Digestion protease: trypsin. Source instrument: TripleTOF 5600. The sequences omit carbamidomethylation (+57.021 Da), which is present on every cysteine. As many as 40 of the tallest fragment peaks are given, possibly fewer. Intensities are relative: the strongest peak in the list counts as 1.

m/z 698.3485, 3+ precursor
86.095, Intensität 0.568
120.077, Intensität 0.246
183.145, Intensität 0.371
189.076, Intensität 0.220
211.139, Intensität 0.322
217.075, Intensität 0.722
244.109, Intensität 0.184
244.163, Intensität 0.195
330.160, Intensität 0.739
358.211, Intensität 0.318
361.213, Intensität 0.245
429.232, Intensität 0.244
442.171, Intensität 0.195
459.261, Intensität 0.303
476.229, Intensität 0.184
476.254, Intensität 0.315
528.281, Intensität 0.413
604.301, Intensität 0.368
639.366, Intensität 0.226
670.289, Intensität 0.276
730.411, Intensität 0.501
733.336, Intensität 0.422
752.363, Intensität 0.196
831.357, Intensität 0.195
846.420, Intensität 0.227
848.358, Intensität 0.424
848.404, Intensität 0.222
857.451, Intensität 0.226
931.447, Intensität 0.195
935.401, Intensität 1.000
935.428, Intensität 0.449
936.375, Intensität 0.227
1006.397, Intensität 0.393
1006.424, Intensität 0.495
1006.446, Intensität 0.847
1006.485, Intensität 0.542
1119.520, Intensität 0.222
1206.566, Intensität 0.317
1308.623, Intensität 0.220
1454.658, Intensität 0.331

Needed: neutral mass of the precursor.
2092.024 Da; that is (m/z − 1.00728) times 3.

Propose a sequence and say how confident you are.
* SEIVPLFTSLASDEQDSVR - near certain, 99%

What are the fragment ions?
m/z 86.10: immonium L/I
m/z 120.08: immonium F
m/z 330.16: b3
m/z 358.21: internal-PLF
m/z 361.21: y3
m/z 429.23: b4
m/z 476.25: y4
m/z 604.30: y5
m/z 639.37: b6
m/z 733.34: y6
m/z 831.36: y7-NH3
m/z 848.36: y7
m/z 935.40: y8
m/z 1006.45: y9
m/z 1119.52: y10
m/z 1206.57: y11
m/z 1454.66: y13

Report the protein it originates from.
Serine/threonine-protein phosphatase 2A 65 kDa regulatory subunit A beta isoform (PPP2R1B, P30154), residues 215 to 233.

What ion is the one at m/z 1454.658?
At m/z 1454.658: y13, corresponding to the last 13 residues (FTSLASDEQDSVR), charge 1+.

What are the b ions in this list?
b3, b4 and b6.